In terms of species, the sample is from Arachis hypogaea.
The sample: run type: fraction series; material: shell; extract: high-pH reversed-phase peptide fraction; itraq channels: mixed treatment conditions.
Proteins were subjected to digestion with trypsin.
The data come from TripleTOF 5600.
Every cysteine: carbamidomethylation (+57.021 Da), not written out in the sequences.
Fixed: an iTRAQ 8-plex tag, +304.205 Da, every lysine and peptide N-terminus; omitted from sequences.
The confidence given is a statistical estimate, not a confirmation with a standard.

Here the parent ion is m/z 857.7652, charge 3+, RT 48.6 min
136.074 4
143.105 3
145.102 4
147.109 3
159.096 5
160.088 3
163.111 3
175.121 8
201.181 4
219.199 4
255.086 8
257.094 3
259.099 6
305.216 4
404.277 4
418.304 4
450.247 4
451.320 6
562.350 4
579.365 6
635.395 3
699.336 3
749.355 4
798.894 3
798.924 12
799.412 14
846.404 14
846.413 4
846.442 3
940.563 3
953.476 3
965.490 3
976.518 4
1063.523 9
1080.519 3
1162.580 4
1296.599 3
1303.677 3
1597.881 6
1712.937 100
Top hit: VGTPSAMDVLESSFPPSN(+0.98)GAFR
Match probability: 85%
Modified residues: deamidation on N18 | Elemental formula: C106[13C]7H175N28[15N]O37S | Error: +4.2 ppm | Share of listed intensity explained: 16% | Bond coverage: 9 of 21 | Order taken from the database: G2-T3, P4-D8, V9-L10, E11-S12, S13-F14, P16-N18, G19-F21
What each peak is: 175.121 is y(1), 305.216 is intact tag, 404.277 is b(1), 450.247 is y(4), 562.350 is b(3), 749.355 is y(7), 846.413 is y(8), 1063.523 is b(8), 1080.519 is y(10), 1296.599 is y(12)